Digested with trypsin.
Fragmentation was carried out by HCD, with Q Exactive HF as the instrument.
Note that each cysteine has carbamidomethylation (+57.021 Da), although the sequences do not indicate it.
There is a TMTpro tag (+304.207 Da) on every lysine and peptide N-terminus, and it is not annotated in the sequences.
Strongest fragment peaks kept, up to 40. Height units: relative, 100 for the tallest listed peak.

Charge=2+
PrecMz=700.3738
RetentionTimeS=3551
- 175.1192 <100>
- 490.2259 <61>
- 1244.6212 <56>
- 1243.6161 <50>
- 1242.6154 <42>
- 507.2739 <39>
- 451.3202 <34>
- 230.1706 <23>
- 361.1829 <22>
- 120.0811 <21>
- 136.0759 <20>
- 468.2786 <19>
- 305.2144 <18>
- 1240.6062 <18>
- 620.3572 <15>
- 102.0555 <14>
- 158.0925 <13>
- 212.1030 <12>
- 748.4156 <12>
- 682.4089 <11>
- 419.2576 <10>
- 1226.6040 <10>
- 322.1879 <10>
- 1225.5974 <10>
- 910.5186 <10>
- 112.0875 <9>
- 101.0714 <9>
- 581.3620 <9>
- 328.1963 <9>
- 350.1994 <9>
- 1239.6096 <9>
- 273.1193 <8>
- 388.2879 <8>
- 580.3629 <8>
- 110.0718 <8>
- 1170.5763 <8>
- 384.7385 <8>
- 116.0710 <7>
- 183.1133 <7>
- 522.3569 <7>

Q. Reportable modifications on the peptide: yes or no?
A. Nope.

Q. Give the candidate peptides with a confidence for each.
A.
- YLTLDEADR (high)

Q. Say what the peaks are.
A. 102.06 (immonium E) | 112.09 (immonium R-NH3) | 136.08 (immonium Y) | 158.09 (y1-NH3) | 175.12 (y1) | 273.12 (y2-NH3) | 305.21 (cleaved tag) | 361.18 (y3) | 468.28 (b1) | 490.23 (y4) | 581.36 (b2) | 682.41 (b3) | 910.52 (b5)